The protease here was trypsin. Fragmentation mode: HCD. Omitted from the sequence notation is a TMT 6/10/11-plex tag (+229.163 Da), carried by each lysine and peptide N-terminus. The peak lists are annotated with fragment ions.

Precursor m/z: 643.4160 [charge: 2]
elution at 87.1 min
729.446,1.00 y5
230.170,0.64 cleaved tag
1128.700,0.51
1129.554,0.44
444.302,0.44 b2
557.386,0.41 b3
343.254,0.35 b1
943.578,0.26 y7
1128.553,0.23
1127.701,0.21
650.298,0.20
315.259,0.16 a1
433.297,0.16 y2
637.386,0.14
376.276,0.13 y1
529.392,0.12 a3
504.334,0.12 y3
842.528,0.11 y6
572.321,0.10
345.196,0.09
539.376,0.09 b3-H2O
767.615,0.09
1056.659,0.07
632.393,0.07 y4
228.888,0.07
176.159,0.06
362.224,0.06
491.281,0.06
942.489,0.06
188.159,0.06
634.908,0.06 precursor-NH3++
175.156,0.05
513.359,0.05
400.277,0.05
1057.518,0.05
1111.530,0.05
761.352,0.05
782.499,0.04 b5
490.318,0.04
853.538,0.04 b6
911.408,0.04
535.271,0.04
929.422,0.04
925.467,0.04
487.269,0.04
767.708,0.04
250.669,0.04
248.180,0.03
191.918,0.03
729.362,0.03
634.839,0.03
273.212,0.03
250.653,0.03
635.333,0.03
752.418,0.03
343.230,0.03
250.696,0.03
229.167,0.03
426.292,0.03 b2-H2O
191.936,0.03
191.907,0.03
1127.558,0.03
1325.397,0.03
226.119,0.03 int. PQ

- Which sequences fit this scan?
  ITLPQAGK
Confidence: almost certain